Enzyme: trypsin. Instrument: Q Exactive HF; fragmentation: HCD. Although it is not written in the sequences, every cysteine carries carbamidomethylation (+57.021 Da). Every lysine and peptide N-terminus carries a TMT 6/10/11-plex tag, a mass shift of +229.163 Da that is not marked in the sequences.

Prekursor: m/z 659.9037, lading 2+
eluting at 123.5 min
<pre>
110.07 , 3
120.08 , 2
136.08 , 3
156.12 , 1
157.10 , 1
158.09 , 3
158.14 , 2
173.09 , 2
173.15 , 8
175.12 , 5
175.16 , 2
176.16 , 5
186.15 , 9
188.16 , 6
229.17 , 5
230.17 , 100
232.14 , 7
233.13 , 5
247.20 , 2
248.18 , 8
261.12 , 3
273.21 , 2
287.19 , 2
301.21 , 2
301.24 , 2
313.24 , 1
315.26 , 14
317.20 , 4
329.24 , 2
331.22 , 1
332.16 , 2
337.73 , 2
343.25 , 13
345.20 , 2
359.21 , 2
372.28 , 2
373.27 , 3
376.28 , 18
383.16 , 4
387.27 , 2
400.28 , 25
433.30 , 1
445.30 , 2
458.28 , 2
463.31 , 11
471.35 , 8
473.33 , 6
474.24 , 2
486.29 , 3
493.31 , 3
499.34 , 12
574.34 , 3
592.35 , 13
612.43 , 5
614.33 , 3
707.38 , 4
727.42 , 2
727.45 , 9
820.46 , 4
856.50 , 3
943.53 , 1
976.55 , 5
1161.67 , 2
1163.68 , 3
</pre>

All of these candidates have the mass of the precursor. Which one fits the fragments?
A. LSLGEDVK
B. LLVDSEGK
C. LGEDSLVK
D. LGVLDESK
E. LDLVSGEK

D fits best.

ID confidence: high, 99%
Identified fragments: 376.28 y1, 463.31 y2, 592.35 y3, 707.38 y4, 820.46 y5, 976.55 y7, 343.25 b1, 400.28 b2, 499.34 b3, 612.43 b4, 727.45 b5, 856.50 b6, 943.53 b7, 445.30 y2-18, 574.34 y3-18, 315.26 a1, 372.28 a2, 471.35 a3, 230.17 cleaved tag